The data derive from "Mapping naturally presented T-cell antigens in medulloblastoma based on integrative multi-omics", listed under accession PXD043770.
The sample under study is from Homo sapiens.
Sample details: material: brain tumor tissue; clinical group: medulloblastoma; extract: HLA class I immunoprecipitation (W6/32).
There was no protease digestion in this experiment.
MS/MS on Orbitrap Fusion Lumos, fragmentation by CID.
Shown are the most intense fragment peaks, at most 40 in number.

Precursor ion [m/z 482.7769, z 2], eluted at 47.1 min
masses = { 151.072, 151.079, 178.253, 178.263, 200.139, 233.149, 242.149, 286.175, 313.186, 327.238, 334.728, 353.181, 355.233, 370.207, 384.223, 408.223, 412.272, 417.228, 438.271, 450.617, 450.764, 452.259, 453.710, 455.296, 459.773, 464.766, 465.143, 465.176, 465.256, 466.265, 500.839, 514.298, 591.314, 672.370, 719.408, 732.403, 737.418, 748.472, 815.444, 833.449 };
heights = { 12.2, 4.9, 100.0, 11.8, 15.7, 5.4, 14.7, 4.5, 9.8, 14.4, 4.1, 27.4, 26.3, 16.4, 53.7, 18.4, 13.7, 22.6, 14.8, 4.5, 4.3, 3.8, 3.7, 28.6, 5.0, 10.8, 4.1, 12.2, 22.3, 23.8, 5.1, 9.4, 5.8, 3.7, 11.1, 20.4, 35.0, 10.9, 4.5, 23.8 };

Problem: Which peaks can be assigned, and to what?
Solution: 233.15 y2; 737.42 y7; 514.30 b5; 732.40 b7; 833.45 b8; 417.23 b8++; 286.18 y3-H2O; 591.31 y6-H2O; 719.41 y7-H2O; 815.44 b8-H2O; 408.22 b8-H2O++; 200.14 a2

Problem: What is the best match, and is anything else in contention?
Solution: NLKGTFATL
Est. probability: 0.95

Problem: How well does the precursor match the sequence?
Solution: With a calculated m/z of 482.7767, the error comes to +0.3 ppm.